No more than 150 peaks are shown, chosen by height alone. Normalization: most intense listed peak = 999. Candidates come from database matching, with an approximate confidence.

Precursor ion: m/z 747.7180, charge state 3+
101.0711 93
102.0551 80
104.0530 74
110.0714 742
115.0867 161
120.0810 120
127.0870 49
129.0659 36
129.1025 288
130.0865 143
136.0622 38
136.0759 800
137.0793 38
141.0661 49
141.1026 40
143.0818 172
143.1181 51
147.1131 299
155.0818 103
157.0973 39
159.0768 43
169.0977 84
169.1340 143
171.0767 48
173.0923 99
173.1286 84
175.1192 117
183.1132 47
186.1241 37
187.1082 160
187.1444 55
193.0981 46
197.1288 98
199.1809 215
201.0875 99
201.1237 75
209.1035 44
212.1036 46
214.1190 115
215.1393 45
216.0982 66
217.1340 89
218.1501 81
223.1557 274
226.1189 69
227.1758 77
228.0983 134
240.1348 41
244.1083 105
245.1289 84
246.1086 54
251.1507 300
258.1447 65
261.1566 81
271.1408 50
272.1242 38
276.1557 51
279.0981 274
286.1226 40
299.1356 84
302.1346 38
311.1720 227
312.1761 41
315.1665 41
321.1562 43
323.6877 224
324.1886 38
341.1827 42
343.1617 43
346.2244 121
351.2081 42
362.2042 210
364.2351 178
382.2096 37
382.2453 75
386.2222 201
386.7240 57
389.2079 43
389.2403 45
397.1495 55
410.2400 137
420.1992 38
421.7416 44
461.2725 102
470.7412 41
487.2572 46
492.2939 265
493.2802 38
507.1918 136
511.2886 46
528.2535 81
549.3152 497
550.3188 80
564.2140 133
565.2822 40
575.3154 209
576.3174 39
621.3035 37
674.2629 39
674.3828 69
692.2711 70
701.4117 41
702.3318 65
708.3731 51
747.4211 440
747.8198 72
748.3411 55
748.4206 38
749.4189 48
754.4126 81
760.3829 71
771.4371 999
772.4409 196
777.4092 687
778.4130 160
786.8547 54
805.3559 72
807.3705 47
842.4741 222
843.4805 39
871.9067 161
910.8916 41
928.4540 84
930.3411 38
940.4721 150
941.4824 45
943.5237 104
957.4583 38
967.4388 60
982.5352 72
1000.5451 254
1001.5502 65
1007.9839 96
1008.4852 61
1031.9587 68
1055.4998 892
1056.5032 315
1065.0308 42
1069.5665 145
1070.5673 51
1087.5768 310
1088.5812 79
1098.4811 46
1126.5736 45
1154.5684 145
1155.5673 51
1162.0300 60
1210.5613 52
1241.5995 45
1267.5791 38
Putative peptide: HIIQGPMYDVSGTAPVNVTNK (very high)
Mods: none | Elemental formula: C98H157N27O31S | Error: +2.8 ppm | Share of listed intensity explained: 75% | Cleavages seen: 19 of 20 | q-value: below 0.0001 | Stretches of unproven order: H1-I2
Peak assignments:
  147.1131 y1+
  261.1566 y2+
  362.2042 y3+
  461.2725 y4+
  575.3154 y5+
  674.3828 y6+
  771.4371 y7+
  386.2222 y7++
  842.4741 y8+
  421.7416 y8++
  943.5237 y9+
  1000.5451 y10+
  1087.5768 y11+
  251.1507 b2+
  364.2351 b3+
  492.2939 b4+
  549.3152 b5+
  323.6877 b6++
  777.4092 b7+
  389.2079 b7++
  940.4721 b8+
  470.7412 b8++
  1055.4998 b9+
  528.2535 b9++
  1154.5684 b10+
  1241.5995 b11+
  621.3035 b11++
  129.1025 y1-H2O+
  130.0865 y1-NH3+
  173.0923 y3-NH3++
  754.4126 y7-NH3+
  982.5352 y10-H2O+
  1069.5665 y11-H2O+
  346.2244 b3-H2O+
  760.3829 b7-NH3+
  223.1557 a2+
  749.4189 a7+
  1126.5736 a10+
  127.0870 int(GP-CO)
  141.0661 int(GT-H2O)
  141.1026 int(AP-CO)
  155.0818 int(GP)
  159.0768 int(GT)
  169.0977 int(AP)
  169.1340 int(PV-CO)
  173.1286 int(VT-CO)
  183.1132 int(VT-H2O)
  186.1241 int(VN-CO)
  187.1082 int(VS)
  197.1288 int(PV)
  199.1809 int(II-CO)
  201.1237 int(VT)
  214.1190 int(VN)
  216.0982 int(TN)
  227.1758 int(II)
  228.0983 int(SGT-H2O)
  246.1086 int(SGT)
  279.0981 int(YD)
  286.1226 int(GPM)
  302.1346 int(DVS)
  311.1720 int(PVN)
  315.1665 int(NVT)
  382.2096 int(APVN)
  410.2400 int(PVNV)
  507.1918 int(PMYD)
  511.2886 int(PVNVT)
  101.0711 imm(Q)
  104.0530 imm(M)
  110.0714 imm(H)
  136.0759 imm(Y)
  137.0793 imm(Y) isotope
  312.1761 int(PVN) isotope
  324.1886 b6++ isotope
  386.7240 y7++ isotope
  550.3188 b5+ isotope
  576.3174 y5+ isotope
  772.4409 y7+ isotope
  778.4130 b7+ isotope
  843.4805 y8+ isotope
  941.4824 b8+ isotope
  1001.5502 y10+ isotope
  1056.5032 b9+ isotope
  1070.5673 y11-H2O+ isotope
  1088.5812 y11+ isotope
  1155.5673 b10+ isotope

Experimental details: Digested with trypsin. The technique used to fragment the peptides was HCD.